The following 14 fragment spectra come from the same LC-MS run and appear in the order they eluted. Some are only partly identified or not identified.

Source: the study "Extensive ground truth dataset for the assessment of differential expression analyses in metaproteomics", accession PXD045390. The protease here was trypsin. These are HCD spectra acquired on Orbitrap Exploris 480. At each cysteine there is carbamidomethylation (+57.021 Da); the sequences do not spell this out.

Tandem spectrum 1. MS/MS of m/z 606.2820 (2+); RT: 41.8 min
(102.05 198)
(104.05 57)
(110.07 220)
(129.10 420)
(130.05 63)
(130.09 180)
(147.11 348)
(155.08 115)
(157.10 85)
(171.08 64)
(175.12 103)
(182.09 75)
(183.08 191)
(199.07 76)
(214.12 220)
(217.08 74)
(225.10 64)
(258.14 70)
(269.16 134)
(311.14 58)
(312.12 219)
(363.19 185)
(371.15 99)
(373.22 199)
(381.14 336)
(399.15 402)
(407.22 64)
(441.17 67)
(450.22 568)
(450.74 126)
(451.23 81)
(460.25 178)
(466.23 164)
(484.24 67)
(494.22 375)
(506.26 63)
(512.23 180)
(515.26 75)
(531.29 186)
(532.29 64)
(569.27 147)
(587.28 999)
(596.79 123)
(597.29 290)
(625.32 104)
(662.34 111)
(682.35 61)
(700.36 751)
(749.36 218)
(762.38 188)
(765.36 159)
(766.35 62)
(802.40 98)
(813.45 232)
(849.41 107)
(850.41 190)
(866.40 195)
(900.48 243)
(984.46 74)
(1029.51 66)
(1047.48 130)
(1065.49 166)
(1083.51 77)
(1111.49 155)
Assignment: VGGMTSM(+15.99)ASPTR at M+1 (uncertain) / VGGM(+15.99)TSMASPTR at M+1 (uncertain)
Matched peaks, taking the likeliest candidate:
a2	129.10
b3	214.12
y3	373.22
y8	866.40
y5	531.29
y4	460.25
y7	765.36
y11	1111.49
y1	175.12
y8-CH4SO	802.40
b2	157.10
imm. M	104.05

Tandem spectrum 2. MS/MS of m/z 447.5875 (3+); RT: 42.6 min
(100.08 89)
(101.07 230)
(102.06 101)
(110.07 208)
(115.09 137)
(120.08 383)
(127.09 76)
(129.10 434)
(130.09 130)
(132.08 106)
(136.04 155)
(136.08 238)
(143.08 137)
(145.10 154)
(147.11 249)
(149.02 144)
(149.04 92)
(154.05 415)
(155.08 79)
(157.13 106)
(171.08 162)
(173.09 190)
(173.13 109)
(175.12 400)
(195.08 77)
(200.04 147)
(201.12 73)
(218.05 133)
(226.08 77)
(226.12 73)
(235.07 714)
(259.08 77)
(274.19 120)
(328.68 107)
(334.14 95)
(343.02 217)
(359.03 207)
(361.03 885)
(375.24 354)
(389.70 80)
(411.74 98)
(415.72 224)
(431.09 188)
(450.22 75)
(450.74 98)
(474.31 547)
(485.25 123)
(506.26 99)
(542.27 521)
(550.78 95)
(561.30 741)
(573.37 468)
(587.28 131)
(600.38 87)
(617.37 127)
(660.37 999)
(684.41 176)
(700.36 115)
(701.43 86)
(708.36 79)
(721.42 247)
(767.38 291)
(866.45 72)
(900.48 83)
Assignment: ARQEGPQVVTVR at M+1 (secure)
Order taken from the database: A1-E4
Matched peaks:
y4	474.31
b5	542.27
y5	573.37
y1	175.12
y3	375.24
b7	767.38
imm. Q	101.07
y6-NH3	684.41
b4	485.25
y2	274.19
imm. E	102.06
y6	701.43
b8	866.45

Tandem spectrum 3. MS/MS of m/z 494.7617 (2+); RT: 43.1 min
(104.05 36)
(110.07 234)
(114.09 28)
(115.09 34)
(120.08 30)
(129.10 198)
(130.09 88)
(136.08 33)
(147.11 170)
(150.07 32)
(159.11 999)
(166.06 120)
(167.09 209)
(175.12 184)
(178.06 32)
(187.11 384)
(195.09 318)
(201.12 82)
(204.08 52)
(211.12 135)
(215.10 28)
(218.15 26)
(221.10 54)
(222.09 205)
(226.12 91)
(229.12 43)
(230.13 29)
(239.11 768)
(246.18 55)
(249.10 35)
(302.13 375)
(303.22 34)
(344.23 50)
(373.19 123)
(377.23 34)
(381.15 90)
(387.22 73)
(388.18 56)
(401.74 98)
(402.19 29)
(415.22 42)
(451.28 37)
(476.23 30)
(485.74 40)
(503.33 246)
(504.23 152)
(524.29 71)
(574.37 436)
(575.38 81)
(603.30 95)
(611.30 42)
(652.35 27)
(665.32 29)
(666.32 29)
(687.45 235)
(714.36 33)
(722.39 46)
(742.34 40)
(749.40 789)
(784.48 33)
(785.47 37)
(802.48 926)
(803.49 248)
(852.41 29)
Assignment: THPQFMVK at M+1 (secure)
Order taken from the database: T1-H2
Matched peaks:
y6	749.40
b2	239.11
imm. H	110.07
y1-H2O	129.10
y1	147.11
int(PQFM)	504.23
a2	211.12
int(PQF)	373.19
int(PQFMV)	603.30
y1-NH3	130.09
y4	524.29
y2	246.18
b2-H2O	221.10
b5	611.30
precursor-NH3^2	485.74
b6	742.34
imm. M	104.05
y3	377.23
imm. F	120.08
y5	652.35

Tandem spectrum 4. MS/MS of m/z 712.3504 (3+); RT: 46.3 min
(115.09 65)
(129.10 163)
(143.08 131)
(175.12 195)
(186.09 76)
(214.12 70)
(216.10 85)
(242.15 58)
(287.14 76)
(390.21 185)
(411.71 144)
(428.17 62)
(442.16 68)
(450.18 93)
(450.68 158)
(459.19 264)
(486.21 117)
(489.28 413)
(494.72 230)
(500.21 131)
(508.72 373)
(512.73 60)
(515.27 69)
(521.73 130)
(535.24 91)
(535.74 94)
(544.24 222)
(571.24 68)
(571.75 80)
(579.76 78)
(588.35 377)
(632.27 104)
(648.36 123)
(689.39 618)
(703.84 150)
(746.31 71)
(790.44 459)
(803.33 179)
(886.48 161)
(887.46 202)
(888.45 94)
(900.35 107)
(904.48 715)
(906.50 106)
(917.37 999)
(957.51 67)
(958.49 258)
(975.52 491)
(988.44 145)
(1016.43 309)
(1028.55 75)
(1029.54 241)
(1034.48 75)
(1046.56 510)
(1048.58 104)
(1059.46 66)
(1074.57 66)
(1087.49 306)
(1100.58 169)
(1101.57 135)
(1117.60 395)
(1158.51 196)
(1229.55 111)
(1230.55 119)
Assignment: SGTRDDNGNVAAANTTVVNTR at M+2 (secure)
Order taken from the database: S1-D6, N19-T20
Matched peaks:
b9	917.37
y8	904.48
y6	689.39
y10	1046.56
y9	975.52
y7	790.44
y4	489.28
y11	1117.60
y5	588.35
b10^2	508.72
b10	1016.43
b11	1087.49
b9^2	459.19
y9-NH3	958.49
b11^2	544.24
y8-NH3	887.46
b12	1158.51
y1	175.12
y3	390.21
b8	803.33
y11-NH3	1100.58
y8-H2O	886.48
b9-NH3^2	450.68
b5-NH3	500.21
int(AA)	143.08
b13 isotope	1230.55
b13	1229.55
b9-NH3	900.35
b6	632.27
b11-H2O^2 isotope	535.74
b9-H2O^2	450.18
b11-H2O^2	535.24
int(NT)	216.10
b12^2	579.76
int(AN)	186.09
y10-H2O	1028.55
b7	746.31
int(NV)	214.12
y10-NH3^2	515.27
b12-NH3^2	571.24
y9-H2O	957.51
int(AA-CO)	115.09
int(VAA)	242.15

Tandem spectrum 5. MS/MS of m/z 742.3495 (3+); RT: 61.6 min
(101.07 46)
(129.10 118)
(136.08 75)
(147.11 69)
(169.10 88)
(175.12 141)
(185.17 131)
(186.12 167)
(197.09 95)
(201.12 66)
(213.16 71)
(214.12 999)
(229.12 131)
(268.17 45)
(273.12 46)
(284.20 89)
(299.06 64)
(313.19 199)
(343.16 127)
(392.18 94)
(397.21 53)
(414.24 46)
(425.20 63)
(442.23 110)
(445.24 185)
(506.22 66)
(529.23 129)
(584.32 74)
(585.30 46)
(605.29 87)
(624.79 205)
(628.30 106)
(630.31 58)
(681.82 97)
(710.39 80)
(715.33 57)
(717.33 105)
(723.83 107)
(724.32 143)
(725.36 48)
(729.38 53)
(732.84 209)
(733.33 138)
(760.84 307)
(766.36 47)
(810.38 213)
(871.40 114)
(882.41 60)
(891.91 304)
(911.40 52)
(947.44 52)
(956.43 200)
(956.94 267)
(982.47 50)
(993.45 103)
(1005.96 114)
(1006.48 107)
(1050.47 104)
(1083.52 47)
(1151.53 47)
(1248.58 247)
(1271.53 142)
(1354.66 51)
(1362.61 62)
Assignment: VNVEYVSANPTGPMHVGHCR at M+1 (secure)
Order taken from the database: V1-N2, P13-H15, G17-C19
Matched peaks:
b2	214.12
y14^2	760.84
y16^2	891.91
y17^2 isotope	956.94
y11	1248.58
y15^2	810.38
y11^2	624.79
y17^2	956.43
b3	313.19
a2	186.12
y1	175.12
int(VE)	229.12
y4	529.23
int(NVE)	343.16
y18^2	1005.96
b4	442.23
y5	628.30
y13^2	717.33
y9	1050.47
y8	993.45
y12^2	681.82
b2-NH3	197.09
int(VEY)	392.18
b5	605.29
imm. Y	136.08
int(NVEY)	506.22
int(VE-CO)	201.12
b4-NH3	425.20
y12	1362.61
y17-H2O^2	947.44
y10	1151.53
a4	414.24
int(SAN)	273.12

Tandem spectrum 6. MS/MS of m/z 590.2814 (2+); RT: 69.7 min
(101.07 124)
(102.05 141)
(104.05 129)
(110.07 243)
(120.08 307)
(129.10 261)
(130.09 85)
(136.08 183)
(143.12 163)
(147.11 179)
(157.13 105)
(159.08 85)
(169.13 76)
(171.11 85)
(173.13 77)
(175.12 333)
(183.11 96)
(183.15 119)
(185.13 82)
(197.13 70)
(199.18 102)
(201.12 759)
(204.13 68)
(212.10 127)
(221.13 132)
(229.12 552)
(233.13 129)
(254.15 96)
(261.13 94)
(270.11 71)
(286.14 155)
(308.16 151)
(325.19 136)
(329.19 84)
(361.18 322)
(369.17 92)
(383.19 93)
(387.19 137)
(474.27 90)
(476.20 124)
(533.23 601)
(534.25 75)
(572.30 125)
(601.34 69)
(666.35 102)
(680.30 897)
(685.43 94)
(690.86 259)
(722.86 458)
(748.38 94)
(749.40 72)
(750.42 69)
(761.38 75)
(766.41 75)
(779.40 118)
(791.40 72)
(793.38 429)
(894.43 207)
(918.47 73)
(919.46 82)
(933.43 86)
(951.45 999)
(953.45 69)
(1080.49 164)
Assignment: VEGTLFGN(+0.98)GER (secure)
Precursor mass error: -7.2 ppm; Order taken from the database: G9-E10
Matched peaks:
y9	951.45
y6	680.30
a2	201.12
y5	533.23
b2	229.12
y7	793.38
y1	175.12
y3	361.18
imm. F	120.08
y8	894.43
y10	1080.49
b3	286.14
imm. E	102.05
b4	387.19
y4	476.20
b4-H2O	369.17
y9-H2O	933.43
int(GT)	159.08

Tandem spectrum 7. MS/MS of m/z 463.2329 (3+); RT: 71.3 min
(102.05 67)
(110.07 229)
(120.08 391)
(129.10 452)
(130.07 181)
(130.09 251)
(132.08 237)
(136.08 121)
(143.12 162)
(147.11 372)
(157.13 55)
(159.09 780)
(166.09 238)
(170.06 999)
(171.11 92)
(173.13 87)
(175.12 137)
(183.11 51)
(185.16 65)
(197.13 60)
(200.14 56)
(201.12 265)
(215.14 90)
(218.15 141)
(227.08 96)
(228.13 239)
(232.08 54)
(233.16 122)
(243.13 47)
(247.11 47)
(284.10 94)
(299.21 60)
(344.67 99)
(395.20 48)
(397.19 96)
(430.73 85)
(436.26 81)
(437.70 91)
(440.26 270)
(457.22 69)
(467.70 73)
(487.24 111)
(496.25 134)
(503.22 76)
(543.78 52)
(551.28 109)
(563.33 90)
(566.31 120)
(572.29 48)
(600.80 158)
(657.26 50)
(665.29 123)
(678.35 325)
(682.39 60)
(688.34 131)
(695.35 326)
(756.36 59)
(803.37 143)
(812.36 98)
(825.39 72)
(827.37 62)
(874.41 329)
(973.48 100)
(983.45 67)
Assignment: WGGLVADHDAFAK at M+1 (secure)
Order taken from the database: none
Matched peaks:
imm. W	159.09
y1-H2O	129.10
imm. F	120.08
y1	147.11
y8	874.41
y2-NH3	201.12
y1-NH3	130.09
int(GGL)	228.13
imm. H	110.07
int(GL-CO)	143.12
y12^2	600.80
y7	803.37
y2	218.15
y6	688.34
b6-H2O	566.31
y9^2	487.24
y5	551.28
y9	973.48
y6^2	344.67
int(GL)	171.11
y8^2	437.70
y4	436.26
precursor-NH3^3	457.22
y2-H2O	200.14
y10^2	543.78
y3^2	183.11
y11^2	572.29

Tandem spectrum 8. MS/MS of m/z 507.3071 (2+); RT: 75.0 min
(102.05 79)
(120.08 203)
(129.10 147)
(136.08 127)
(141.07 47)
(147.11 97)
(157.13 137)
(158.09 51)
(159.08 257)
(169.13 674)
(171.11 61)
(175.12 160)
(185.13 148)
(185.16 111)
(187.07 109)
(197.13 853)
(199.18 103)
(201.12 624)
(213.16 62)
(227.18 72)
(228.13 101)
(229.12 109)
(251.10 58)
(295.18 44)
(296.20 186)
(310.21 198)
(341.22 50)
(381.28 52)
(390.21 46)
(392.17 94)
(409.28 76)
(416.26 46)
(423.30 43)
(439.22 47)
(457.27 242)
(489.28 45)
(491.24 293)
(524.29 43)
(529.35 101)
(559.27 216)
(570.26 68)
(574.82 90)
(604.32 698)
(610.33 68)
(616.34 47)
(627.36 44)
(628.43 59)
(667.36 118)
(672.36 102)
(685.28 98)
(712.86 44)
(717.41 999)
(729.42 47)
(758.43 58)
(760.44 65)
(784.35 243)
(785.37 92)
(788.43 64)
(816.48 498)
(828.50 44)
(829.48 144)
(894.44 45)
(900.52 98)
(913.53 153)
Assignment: VPVIIVCGR at M+1 (secure)
Order taken from the database: C7-G8
Matched peaks:
y6	717.41
b2	197.13
y5	604.32
a2	169.13
y7	816.48
y4	491.24
y8^2	457.27
int(PVI)	310.21
b3	296.20
y1	175.12
y8	913.53
int(VI-CO)	185.16
int(II-CO)	199.18
y3	392.17
b4	409.28
int(II)	227.18
int(VI)	213.16
a4	381.28
y1-NH3	158.09
int(PVII)	423.30

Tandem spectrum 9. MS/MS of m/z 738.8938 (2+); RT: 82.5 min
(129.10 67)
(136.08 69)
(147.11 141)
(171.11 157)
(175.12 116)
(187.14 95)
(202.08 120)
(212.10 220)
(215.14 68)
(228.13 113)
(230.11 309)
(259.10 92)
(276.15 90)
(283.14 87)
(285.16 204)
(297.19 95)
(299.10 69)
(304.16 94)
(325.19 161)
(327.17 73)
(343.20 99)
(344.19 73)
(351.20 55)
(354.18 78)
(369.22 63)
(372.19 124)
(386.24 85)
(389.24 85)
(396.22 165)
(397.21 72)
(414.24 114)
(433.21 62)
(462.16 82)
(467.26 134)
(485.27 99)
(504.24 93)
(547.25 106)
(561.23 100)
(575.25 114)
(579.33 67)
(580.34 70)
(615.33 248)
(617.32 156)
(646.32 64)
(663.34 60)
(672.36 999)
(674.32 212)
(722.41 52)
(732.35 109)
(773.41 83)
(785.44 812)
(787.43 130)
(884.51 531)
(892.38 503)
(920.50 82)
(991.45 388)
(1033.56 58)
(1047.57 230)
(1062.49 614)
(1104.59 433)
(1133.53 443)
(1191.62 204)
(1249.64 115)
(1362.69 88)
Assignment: LGNSGYVLGPELEK at M+1 (secure)
Source protein: Fumarylacetoacetase-like C-terminal domain-containing protein (pRL110407, Q1M5X9); Organism: Rhizobium johnstonii; Order taken from the database: P10-E11
Matched peaks:
y6	672.36
y7	785.44
y8	884.51
y10	1104.59
y5	615.33
y9	1047.57
b7-NH3	674.32
b3	285.16
y11	1191.62
b2	171.11
y1	147.11
b4	372.19
int(NS)	202.08
b6-NH3	575.25
int(GNS)	259.10
y2	276.15
y13	1362.69
y3	389.24
b4-H2O	354.18
a4	344.19
imm. Y	136.08
y1-H2O	129.10

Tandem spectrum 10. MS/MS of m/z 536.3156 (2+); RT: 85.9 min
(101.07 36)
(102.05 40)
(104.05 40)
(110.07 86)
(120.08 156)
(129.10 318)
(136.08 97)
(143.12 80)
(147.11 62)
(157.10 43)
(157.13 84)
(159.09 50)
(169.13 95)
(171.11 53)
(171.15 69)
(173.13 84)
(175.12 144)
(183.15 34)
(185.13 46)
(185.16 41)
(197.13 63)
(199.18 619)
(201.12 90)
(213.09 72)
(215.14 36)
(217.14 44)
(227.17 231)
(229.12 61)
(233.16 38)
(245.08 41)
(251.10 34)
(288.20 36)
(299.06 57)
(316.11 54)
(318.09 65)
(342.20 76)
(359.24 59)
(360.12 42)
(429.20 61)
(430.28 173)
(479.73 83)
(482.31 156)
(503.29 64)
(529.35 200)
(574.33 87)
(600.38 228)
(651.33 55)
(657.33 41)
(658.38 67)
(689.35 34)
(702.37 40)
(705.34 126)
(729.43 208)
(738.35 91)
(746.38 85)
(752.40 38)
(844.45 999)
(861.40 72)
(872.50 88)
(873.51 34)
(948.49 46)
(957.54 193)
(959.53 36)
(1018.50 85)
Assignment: ILDEAVAALR at M+1 (secure)
Order taken from the database: none
Matched peaks:
y8	844.45
a2	199.18
b2	227.17
y6	600.38
y7	729.43
y5	529.35
y9	957.54
y4	430.28
y1	175.12
int(LD-CO)	201.12
int(AL-CO)	157.13
int(AV-CO)	143.12
b3	342.20
int(LDEA)	429.20
int(LD)	229.12
y3	359.24
int(DEA)	316.11
int(AV)	171.11
int(AL)	185.13
int(DE)	245.08
imm. E	102.05
y2	288.20

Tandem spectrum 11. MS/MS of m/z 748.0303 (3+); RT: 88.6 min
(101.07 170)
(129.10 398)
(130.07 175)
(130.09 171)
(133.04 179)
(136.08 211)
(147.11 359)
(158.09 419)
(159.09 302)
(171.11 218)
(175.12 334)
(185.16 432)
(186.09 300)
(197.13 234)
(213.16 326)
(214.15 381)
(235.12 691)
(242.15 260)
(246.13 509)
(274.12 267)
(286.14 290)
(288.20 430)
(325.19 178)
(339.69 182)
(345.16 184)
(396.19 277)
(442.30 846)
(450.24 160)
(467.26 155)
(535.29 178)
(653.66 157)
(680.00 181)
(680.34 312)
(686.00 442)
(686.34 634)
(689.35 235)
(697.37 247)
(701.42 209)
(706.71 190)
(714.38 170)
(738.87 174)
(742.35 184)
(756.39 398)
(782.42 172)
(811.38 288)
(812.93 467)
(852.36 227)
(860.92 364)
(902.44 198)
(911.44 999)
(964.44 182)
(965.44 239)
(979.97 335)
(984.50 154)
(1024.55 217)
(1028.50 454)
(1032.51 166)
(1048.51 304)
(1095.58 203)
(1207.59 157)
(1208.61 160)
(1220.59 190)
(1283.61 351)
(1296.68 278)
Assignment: NAPHTVEDLVGEWDRPYSR at M+1 (probable)
Order taken from the database: N1-A2, E7-D8, L9-D14, R15-S18
Matched peaks:
y15^2	911.44
y17^3 isotope	686.34
y17^2	1028.50
y17^3	686.00
a2	158.09
y14^2	860.92
y16^2	979.97
y1	175.12
y11-H2O^2	680.34
imm. W	159.09
b2	186.09
int(VGE)	286.14
y13^2	811.38
y11^2	689.35
imm. Y	136.08
y15-H2O^2	902.44
y5^2	339.69

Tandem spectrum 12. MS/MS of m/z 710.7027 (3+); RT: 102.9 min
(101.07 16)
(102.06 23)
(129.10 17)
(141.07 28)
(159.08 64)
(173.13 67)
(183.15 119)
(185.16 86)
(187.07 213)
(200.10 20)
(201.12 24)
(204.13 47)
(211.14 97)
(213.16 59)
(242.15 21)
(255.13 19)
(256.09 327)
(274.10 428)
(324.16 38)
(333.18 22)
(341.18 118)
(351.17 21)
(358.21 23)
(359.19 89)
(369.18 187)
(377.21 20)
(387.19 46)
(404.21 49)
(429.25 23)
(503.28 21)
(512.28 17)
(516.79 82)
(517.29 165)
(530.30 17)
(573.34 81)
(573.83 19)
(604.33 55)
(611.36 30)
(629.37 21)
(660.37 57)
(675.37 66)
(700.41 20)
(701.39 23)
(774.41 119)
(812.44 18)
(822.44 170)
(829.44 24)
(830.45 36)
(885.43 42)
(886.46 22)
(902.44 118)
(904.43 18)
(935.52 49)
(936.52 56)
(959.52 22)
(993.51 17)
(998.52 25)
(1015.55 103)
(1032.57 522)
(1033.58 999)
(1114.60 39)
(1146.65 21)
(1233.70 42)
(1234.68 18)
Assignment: IVEDMANEIVLQNSPVTTR at M+1 (probable)
Order taken from the database: I1-V2, E3-V10, L11-Q12, P15-V16, T17-R19
Matched peaks:
y7	774.41
y9	1015.55
a2	185.16
y5	573.34
b2	213.16
y6	660.37
y8-NH3	885.43
y9-NH3	998.52
imm. E	102.06
y3	377.21
imm. Q	101.07

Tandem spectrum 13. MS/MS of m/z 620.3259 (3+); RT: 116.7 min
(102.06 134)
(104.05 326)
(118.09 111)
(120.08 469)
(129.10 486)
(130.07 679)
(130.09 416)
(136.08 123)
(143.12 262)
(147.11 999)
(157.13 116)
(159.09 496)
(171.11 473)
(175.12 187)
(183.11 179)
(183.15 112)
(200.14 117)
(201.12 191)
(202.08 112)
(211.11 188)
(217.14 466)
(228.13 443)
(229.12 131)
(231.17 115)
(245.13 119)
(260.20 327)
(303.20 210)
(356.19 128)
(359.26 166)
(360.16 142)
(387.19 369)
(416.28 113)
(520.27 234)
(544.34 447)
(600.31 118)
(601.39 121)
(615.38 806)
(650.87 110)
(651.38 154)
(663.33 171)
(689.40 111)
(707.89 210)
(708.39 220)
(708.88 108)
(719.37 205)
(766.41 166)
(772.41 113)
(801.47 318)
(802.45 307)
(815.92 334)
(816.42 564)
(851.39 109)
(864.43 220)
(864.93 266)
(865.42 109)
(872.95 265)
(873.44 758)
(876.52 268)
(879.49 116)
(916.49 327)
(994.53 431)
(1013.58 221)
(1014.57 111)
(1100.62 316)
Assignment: INSENSLSHFEALLGVK at M+1 (uncertain) / INSEN(+0.98)SLSHFEALLGVK (outside chance) / IN(+0.98)SENSLSHFEALLGVK (outside chance)
Source protein: Phasin domain-containing protein (RL0770, Q1ML89); Organism: Rhizobium johnstonii
Matched peaks, taking the likeliest candidate:
y1	147.11
y15^2 isotope	816.42
y1-H2O	129.10
imm. F	120.08
b2	228.13
y1-NH3	130.09
y15^2	815.92
y10	1100.62
y8	876.52
y16-NH3^2 isotope	864.93
y16^2	872.95
y9	1013.58
y13^2 isotope	708.39
y16-NH3^2	864.43
y13^2	707.89
y3	303.20
b2-NH3	211.11
y12^2 isotope	651.38
imm. E	102.06
a2	200.14
y4	416.28
y14^2	772.41
y12^2	650.87

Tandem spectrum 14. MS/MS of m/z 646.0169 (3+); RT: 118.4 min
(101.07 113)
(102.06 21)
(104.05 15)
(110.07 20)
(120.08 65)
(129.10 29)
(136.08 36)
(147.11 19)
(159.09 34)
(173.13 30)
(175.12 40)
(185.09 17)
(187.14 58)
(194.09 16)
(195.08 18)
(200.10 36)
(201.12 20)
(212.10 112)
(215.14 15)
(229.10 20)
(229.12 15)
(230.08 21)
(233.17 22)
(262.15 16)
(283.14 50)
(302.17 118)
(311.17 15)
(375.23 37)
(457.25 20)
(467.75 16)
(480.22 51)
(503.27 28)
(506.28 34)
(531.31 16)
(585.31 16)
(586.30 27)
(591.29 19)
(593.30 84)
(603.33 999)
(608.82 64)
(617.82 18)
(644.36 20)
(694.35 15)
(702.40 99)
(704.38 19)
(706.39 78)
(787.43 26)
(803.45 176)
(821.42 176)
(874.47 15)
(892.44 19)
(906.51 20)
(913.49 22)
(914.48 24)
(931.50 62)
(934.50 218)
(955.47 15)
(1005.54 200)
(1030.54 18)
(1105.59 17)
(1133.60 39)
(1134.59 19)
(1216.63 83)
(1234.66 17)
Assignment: N(+0.98)NIHIIDLAQTVPMLSR (probable) / NN(+0.98)IHIIDLAQTVPMLSR (outside chance)
Precursor mass error: +2.1 ppm; Order taken from the database: N1-N2, I3-H4
Matched peaks, taking the likeliest candidate:
y5	603.33
b8	934.50
b9	1005.54
b7	821.42
y7	803.45
y5^2	302.17
imm. Q	101.07
y6	702.40
b5	593.30
b11-H2O	1216.63
b6	706.39
b11-H2O^2	608.82
y8	931.50
b4	480.22
y1	175.12
b10	1133.60
y3	375.23
int(AQ)	200.10
y4	506.28
int(TV-CO)	173.13
b9^2	503.27
y5-NH3	586.30
y8-NH3	914.48
y8-H2O	913.49
b2	230.08
int(TV)	201.12
int(PM)	229.10
imm. H	110.07
y8-H2O^2	457.25
a8	906.51
b11^2	617.82
b11	1234.66
y2	262.15
y5-H2O	585.31
b8^2	467.75
imm. M	104.05